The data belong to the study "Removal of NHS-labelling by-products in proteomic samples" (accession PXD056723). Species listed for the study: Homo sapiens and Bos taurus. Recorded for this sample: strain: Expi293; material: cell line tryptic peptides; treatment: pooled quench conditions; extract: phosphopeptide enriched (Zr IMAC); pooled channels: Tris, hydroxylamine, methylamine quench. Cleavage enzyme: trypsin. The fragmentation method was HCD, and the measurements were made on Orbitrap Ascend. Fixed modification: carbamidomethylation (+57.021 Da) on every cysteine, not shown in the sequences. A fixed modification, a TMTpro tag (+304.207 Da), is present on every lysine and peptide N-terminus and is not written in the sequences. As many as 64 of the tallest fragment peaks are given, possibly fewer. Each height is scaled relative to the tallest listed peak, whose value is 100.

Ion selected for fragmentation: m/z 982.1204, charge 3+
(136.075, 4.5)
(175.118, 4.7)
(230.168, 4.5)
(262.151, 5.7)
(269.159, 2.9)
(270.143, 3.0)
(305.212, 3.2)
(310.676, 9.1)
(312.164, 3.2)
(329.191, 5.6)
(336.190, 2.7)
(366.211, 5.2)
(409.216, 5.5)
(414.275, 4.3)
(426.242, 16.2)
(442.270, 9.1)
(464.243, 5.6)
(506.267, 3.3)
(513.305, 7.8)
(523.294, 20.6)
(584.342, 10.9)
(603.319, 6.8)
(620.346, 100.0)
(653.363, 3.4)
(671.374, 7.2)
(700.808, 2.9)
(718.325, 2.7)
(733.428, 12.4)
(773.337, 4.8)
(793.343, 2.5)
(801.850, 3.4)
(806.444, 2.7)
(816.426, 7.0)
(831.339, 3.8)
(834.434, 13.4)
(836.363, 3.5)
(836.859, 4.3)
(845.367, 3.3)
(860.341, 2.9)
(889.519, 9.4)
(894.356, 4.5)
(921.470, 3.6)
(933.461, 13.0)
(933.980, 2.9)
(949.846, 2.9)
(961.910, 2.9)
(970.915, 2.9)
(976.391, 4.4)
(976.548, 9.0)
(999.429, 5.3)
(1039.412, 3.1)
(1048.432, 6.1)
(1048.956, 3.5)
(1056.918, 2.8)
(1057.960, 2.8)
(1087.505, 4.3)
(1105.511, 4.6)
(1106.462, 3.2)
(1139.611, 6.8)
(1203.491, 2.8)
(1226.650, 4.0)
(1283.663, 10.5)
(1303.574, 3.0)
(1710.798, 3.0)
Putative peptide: HAASYSS(+79.97)DSENQGSYSGVIPPPPGR
Posterior probability: 80%
Competing matches: HAASYS(+79.97)SDSENQGSYSGVIPPPPGR (5%)
The doubt is over which residue is modified.
From protein: RalBP1-associated Eps domain-containing protein 1 (REPS1, Q96D71)
Annotated peaks, assuming the first: 175.118 y1; 329.191 y3; 426.242 y4; 523.294 y5; 262.151 y5++; 620.346 y6; 310.676 y6++; 733.428 y7; 889.519 y9; 976.548 y10; 1139.611 y11; 1226.650 y12; 1283.663 y13; 442.270 b1; 513.305 b2; 584.342 b3; 671.374 b4; 336.190 b4++; 834.434 b5; 921.470 b6; 1203.491 b8; 831.339 b12++; 1056.918 b17++; 312.164 y3-NH3; 409.216 y4-NH3; 506.267 y5-NH3; 603.319 y6-NH3; 653.363 b4-H2O; 816.426 b5-H2O; 1105.511 b8-H3PO4; 718.325 b11-H3PO4++; 894.356 b14-H2O++; 414.275 a1; 806.444 a5; 136.075 Y immonium; 305.212 whole tag